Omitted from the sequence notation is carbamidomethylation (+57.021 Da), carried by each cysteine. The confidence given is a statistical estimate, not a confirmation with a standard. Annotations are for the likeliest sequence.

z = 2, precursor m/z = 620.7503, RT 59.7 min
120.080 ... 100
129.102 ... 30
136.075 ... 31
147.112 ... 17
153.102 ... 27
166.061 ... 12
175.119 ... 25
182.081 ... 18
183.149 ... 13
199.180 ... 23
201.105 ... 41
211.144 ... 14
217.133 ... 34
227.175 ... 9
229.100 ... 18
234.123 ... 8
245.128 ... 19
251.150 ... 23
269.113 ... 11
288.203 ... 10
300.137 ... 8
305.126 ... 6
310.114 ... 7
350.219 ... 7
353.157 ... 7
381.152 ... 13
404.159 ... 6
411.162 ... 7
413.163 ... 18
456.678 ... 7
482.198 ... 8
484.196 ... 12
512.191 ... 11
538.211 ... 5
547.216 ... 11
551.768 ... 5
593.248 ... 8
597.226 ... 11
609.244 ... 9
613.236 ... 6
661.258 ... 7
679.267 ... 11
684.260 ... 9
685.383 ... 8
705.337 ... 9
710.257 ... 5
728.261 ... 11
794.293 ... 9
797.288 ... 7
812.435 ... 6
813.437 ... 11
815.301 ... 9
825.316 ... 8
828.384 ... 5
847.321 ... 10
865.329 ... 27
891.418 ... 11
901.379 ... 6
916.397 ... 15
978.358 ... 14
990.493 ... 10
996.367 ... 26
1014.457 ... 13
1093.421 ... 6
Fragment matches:
120.080: imm. F
136.075: imm. Y
182.081: y1
217.133: a2
245.128: b2
269.113: y2
300.137: internal PMA
310.114: internal DGH
381.152: internal ADGH
411.162: internal DGHT
538.211: y10-H2O^2
547.216: y10^2
609.244: internal PMADGH
661.258: y6-H2O
679.267: y6
794.293: y7
847.321: y8-H2O
865.329: y8
978.358: y9-H2O
996.367: y9
1093.421: y10
Best hit: FPMADGHTDSY
Reliability: 99%
Other candidates: none
Calculated mass: 1239.4866 Da
Explained intensity: 42%
Bonds covered: 7 of 10
Taxon: Homo sapiens

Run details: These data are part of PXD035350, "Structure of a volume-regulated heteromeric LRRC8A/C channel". The study covers Homo sapiens and Mus musculus. The proteins had been digested by trypsin. Acquisition instrument: Orbitrap Exploris 480.